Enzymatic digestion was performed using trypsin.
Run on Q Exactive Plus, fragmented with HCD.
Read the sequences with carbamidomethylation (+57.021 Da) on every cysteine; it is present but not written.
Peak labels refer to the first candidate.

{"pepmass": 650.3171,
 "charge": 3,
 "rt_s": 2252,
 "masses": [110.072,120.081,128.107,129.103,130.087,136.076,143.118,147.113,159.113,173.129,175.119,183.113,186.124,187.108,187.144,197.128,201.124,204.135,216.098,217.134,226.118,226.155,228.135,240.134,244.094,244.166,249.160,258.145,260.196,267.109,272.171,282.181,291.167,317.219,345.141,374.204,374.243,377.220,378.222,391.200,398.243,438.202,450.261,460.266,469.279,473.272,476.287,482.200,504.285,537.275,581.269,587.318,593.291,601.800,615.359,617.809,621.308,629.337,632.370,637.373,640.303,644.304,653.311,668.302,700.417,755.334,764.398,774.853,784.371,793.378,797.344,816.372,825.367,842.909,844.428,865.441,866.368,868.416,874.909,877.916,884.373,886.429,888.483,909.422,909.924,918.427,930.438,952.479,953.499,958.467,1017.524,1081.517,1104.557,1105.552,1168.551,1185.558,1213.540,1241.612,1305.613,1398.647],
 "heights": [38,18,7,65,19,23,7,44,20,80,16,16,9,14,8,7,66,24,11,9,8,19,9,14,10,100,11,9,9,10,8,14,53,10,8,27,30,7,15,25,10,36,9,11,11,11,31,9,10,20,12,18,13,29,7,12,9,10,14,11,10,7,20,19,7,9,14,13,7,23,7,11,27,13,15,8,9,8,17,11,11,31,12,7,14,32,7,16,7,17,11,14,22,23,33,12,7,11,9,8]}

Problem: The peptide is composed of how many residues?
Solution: 18 residues in total.

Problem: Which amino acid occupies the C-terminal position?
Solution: Lysine (K).

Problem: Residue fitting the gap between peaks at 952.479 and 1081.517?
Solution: Here the gap is 129.038, a match for glutamate (E) with its residue mass of 129.043.

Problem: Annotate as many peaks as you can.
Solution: 110.072 imm H, 129.103 y1-H2O, 130.087 y1-NH3, 147.113 y1, 173.129 a2, 183.113 b2-H2O, 186.124 y2-H2O, 187.108 y2-NH3, 201.124 b2, 204.135 y2, 216.098 internal-TN, 228.135 internal-LN, 244.094 internal-NE, 267.109 internal-EH, 282.181 b3-H2O, 291.167 y3, 345.141 internal-TNE, 374.204 y4-CH4SO, 391.200 b7²⁺, 438.202 y4, 473.272 y5-CH4SO, 482.200 internal-TNEH, 537.275 y5, 587.318 y6-CH4SO, 621.308 y12-CH4SO²⁺, 653.311 y12²⁺, 764.398 y7, 774.853 y14²⁺, 816.372 y15-H2O²⁺, 842.909 y16-CH4SO²⁺, 865.441 y8, 868.416 b8, 874.909 y16²⁺, 886.429 y17-CH4SO²⁺, 888.483 y9-CH4SO, 909.422 y17-H2O²⁺, 909.924 y17-H2O²⁺ isotope, 918.427 y17²⁺, 952.479 y9, 1017.524 y10-CH4SO, 1081.517 y10, 1104.557 y11-CH4SO, 1105.552 y11-CH4SO isotope, 1168.551 y11, 1241.612 y12-CH4SO, 1305.613 y12

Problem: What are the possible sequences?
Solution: ISVTNEHSESTLNVM[+15.9949]SGK - 99%